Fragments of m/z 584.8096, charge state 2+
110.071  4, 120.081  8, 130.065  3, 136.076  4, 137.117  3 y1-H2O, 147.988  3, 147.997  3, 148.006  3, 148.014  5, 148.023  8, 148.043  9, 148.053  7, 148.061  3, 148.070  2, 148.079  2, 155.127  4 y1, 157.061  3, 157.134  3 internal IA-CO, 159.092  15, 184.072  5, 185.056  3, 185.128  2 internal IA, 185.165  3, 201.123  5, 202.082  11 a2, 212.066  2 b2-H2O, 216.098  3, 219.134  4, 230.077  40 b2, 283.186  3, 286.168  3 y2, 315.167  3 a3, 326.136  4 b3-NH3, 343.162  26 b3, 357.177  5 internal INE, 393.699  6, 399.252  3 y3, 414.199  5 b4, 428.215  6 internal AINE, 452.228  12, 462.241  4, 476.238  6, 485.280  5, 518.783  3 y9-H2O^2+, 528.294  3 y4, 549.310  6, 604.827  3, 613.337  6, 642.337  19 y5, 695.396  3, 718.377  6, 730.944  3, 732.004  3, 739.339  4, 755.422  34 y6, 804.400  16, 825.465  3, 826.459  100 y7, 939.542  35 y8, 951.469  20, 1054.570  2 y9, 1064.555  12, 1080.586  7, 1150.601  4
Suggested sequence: NDIAINELMK[+8.0142] (secure)
Molecular formula: C43[13C]6H85N11[15N]2O17S
Error: -0.2 ppm
Intensity explained: 57%
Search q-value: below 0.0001
Neutral mass: 1167.605 Da
Residues whose order the peaks leave open: none

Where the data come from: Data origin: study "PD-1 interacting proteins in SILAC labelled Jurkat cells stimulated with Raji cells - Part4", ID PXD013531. This one is from Homo sapiens. Sample conditions: strain: Jurkat T cells with heavy-labelled Raji B cells; material: PD-1-OST affinity-purified complexes from cell lysate; extract: Strep-Tactin affinity purification. The peptides result from digestion with trypsin. The mass spectrometer was Orbitrap Fusion Lumos. Processing: isotope clusters collapsed and converted to charge 1; other peaks left as measured.